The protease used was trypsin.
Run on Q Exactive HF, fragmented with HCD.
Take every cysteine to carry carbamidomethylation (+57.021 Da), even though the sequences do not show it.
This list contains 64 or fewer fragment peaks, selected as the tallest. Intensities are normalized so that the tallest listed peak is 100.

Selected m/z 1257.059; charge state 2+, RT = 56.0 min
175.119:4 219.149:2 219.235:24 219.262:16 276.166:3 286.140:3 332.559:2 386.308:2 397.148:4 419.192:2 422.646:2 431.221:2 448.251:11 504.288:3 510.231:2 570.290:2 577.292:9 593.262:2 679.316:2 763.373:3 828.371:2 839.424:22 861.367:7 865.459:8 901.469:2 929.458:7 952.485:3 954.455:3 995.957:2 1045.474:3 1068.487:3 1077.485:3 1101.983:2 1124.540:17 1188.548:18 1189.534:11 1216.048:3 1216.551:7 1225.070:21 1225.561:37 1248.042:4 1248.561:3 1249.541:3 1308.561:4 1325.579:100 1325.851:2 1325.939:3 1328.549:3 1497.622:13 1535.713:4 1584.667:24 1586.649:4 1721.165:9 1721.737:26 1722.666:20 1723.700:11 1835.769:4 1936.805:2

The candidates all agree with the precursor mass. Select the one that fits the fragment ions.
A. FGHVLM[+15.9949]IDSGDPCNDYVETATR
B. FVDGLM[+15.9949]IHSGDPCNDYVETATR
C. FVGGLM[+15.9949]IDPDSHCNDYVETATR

Answer: B
Tally of matched b and y ions: 13 for A, 17 for B and 8 for C.

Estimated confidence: 99%
Peak labels: 175.119 (y1) | 219.149 (a2) | 276.166 (y2) | 286.140 (internal DGL) | 397.148 (internal HSGD) | 419.192 (b4) | 431.221 (y4-NH3) | 448.251 (y4) | 577.292 (y5) | 679.316 (b6) | 839.424 (y7) | 861.367 (y15++) | 865.459 (b8-CH4SO) | 929.458 (b8) | 952.485 (b9-CH4SO) | 954.455 (y8) | 1068.487 (y9) | 1124.540 (b11-CH4SO) | 1188.548 (b11) | 1248.042 (prec-H2O++) | 1248.561 (prec-NH3++) | 1308.561 (y11-NH3) | 1325.579 (y11) | 1497.622 (y13) | 1584.667 (y14) | 1721.737 (y15) | 1936.805 (b17)